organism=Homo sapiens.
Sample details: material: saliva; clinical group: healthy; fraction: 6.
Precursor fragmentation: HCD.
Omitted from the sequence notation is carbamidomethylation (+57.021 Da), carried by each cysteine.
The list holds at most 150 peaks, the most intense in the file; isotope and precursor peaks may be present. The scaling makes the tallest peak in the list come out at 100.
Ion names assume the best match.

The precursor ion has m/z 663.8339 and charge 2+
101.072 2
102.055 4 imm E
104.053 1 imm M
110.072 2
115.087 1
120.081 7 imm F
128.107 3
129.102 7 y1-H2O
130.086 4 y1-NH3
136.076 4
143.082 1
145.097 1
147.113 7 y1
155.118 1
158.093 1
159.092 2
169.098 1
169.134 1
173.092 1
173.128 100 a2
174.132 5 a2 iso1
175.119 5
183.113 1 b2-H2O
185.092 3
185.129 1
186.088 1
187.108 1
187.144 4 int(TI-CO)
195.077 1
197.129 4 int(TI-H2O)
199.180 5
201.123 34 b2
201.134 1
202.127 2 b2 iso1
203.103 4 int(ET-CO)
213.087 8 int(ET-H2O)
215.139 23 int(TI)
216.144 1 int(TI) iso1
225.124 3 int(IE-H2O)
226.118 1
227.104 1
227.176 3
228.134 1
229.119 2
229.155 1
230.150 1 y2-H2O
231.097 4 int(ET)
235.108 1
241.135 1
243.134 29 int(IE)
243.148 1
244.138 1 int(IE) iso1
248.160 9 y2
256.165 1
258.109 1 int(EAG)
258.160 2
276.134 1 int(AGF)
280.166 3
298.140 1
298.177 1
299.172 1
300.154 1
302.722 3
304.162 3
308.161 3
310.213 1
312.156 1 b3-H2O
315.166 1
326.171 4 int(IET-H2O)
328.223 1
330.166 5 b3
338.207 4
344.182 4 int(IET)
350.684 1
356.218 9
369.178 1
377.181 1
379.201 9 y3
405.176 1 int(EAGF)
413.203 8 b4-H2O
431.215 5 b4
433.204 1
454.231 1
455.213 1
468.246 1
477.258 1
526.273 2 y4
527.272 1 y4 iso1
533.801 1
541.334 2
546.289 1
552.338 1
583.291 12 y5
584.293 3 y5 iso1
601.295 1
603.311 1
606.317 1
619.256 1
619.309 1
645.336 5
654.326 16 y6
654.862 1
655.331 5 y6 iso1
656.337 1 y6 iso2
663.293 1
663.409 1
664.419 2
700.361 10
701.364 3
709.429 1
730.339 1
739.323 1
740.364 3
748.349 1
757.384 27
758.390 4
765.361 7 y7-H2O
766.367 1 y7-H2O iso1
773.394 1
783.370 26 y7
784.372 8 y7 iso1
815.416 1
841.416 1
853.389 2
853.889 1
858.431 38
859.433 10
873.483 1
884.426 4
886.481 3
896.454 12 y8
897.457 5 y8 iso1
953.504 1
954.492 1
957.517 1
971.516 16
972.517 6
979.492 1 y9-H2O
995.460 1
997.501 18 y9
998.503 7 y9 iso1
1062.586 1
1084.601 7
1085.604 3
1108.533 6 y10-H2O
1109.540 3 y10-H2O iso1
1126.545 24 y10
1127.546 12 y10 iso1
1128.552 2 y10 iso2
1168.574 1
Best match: SIETIEAGFMTK (secure)
PTMs: none
Error: -0.3 ppm
Backbone bonds with an ion: 10 of 11
Measured neutral mass: 1325.653 Da
Residues the ladder does not order: S1-I2